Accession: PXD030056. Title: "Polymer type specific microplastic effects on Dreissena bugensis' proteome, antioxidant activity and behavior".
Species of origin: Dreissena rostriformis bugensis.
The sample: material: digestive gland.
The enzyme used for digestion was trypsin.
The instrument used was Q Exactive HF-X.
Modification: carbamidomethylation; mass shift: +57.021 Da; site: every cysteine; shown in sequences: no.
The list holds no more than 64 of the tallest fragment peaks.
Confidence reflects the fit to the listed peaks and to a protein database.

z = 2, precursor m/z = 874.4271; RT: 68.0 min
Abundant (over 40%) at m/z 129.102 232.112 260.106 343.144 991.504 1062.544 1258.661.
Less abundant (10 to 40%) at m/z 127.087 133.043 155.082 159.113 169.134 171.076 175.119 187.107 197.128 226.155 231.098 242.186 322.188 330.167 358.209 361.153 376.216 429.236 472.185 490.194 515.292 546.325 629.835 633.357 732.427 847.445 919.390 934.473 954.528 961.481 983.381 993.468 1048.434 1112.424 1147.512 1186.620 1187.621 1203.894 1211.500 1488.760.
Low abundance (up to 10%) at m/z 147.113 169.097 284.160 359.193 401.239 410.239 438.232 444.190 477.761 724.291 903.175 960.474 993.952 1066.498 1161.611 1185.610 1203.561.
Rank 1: CVTEPVAGSDVSGIQTK
Confidence: 99%
Chemical formula: C72H122N20O28S; Calculated monoisotopic mass: 1746.8458 Da; Precursor error: -3.5 ppm; Protein: Medium-chain specific acyl-CoA dehydrogenase, mitochondrial (DPMN_179568, A0A9D4IKW3); Cleavage: one end was not made by the enzyme
Ion assignments:
m/z 129.102: y(1)-H2O
m/z 133.043: a(1)
m/z 147.113: y(1)
m/z 159.113: internal VS-CO
m/z 169.097: internal VS-H2O
m/z 169.134: internal PV-CO
m/z 187.107: internal VS
m/z 197.128: internal PV
m/z 231.098: internal TE
m/z 232.112: a(2)
m/z 260.106: b(2)
m/z 330.167: internal VTE
m/z 343.144: b(3)-H2O
m/z 358.209: y(3)-H2O
m/z 359.193: y(3)-NH3
m/z 361.153: b(3)
m/z 376.216: y(3)
m/z 472.185: b(4)-H2O
m/z 490.194: b(4)
m/z 546.325: y(5)
m/z 629.835: y(13) 2+
m/z 633.357: y(6)
m/z 732.427: y(7)
m/z 847.445: y(8)
m/z 934.473: y(9)
m/z 991.504: y(10)
m/z 1062.544: y(11)
m/z 1161.611: y(12)
m/z 1258.661: y(13)
m/z 1488.760: y(15)